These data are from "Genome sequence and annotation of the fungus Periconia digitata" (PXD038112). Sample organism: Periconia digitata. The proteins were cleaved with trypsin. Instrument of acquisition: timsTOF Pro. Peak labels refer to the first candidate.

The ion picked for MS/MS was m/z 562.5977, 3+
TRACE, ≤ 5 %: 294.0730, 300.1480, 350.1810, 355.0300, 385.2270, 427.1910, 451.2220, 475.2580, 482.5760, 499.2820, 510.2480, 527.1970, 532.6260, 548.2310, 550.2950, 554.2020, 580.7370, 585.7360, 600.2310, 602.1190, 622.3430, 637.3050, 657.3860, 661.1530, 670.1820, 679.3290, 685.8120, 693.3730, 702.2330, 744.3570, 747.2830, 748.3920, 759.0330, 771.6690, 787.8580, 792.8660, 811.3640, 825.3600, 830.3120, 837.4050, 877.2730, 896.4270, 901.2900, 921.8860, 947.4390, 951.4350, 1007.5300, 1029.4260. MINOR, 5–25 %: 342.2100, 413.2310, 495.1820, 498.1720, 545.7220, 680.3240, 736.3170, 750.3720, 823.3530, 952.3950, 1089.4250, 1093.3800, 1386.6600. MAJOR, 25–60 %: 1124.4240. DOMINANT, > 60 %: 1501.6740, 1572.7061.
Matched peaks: y3 (495.1820) | y5 (736.3170) | y6 (823.3530) | y7 (952.3950) | y10(2+) (637.3050) | y11 (1386.6600) | y12 (1501.6740) | y13 (1572.7061)
Hits:
  LADILAHESQLC[+57.0215]C[+57.0215]R [0.99]
Mods: carbamidomethylation on C12 and carbamidomethylation on C13 | Elemental formula: C69H116N22O23S2 | Calculated monoisotopic mass: 1684.8025 Da | Explained intensity: 51% | Bond coverage: 8 of 13 | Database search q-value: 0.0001 | Species: Periconia digitata | Residues whose order the peaks leave open: L5-H7, Q10-L11, C12-R14